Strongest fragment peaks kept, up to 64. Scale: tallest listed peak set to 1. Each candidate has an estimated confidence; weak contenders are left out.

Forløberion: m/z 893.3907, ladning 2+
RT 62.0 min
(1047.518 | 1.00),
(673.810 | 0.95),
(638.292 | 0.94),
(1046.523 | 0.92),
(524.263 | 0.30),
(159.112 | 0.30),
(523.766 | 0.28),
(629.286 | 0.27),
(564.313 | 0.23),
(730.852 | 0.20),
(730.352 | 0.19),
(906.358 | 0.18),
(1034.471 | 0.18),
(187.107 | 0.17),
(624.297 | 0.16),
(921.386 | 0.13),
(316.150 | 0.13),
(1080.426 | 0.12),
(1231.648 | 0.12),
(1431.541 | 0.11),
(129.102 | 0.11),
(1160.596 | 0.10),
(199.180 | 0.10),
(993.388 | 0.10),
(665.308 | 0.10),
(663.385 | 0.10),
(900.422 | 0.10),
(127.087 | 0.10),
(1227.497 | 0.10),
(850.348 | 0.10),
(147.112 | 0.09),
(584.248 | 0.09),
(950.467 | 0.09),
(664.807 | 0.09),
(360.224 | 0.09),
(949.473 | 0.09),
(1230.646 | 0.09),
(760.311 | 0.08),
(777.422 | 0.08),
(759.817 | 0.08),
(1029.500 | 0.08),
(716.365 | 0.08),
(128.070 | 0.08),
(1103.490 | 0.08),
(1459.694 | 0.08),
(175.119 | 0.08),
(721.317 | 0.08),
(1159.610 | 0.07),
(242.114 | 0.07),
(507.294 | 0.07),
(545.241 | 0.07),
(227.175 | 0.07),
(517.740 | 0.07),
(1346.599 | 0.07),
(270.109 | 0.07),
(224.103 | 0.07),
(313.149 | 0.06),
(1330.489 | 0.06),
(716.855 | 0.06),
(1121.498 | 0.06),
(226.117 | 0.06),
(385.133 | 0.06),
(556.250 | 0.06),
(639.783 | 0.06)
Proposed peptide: LLQTCFSSPADDSMDR
Confidence in the match: fairly high, 90%
Alternative assignments: none in contention
Formula: C73H116N20O28S2
Monoisotopic mass: 1784.7709 Da
Mass error: -2.3 ppm
Matched intensity: 9%
Measured neutral mass: 1784.767 Da
Stretches of unproven order: P9-D15
Assigned peaks:
(1047.518 | 1.00) unknown,
(673.810 | 0.95) unknown,
(638.292 | 0.94) unknown,
(1046.523 | 0.92) unknown,
(524.263 | 0.30) unknown,
(159.112 | 0.30) unknown,
(523.766 | 0.28) unknown,
(629.286 | 0.27) unknown,
(564.313 | 0.23) unknown,
(730.852 | 0.20) unknown,
(730.352 | 0.19) unknown,
(906.358 | 0.18) y8,
(1034.471 | 0.18) unknown,
(187.107 | 0.17) unknown,
(624.297 | 0.16) unknown,
(921.386 | 0.13) unknown,
(316.150 | 0.13) unknown,
(1080.426 | 0.12) y10,
(1231.648 | 0.12) unknown,
(1431.541 | 0.11) y13,
(129.102 | 0.11) unknown,
(1160.596 | 0.10) unknown,
(199.180 | 0.10) a2,
(993.388 | 0.10) y9,
(665.308 | 0.10) unknown,
(663.385 | 0.10) unknown,
(900.422 | 0.10) unknown,
(127.087 | 0.10) unknown,
(1227.497 | 0.10) y11,
(850.348 | 0.10) unknown,
(147.112 | 0.09) unknown,
(584.248 | 0.09) unknown,
(950.467 | 0.09) unknown,
(664.807 | 0.09) unknown,
(360.224 | 0.09) unknown,
(949.473 | 0.09) unknown,
(1230.646 | 0.09) unknown,
(760.311 | 0.08) unknown,
(777.422 | 0.08) unknown,
(759.817 | 0.08) unknown,
(1029.500 | 0.08) unknown,
(716.365 | 0.08) unknown,
(128.070 | 0.08) unknown,
(1103.490 | 0.08) unknown,
(1459.694 | 0.08) unknown,
(175.119 | 0.08) y1,
(721.317 | 0.08) unknown,
(1159.610 | 0.07) unknown,
(242.114 | 0.07) unknown,
(507.294 | 0.07) unknown,
(545.241 | 0.07) unknown,
(227.175 | 0.07) b2,
(517.740 | 0.07) unknown,
(1346.599 | 0.07) unknown,
(270.109 | 0.07) unknown,
(224.103 | 0.07) unknown,
(313.149 | 0.06) unknown,
(1330.489 | 0.06) y12,
(716.855 | 0.06) unknown,
(1121.498 | 0.06) unknown,
(226.117 | 0.06) unknown,
(385.133 | 0.06) unknown,
(556.250 | 0.06) unknown,
(639.783 | 0.06) unknown

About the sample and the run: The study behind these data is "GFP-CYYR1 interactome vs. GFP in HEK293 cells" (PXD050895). The biological source of the sample is Homo sapiens. Recorded for this sample: strain: HEK293; material: cell lysate; extract: GFP-Trap affinity pull-down. Proteins were digested with trypsin. Setup: Q Exactive HF-X, HCD.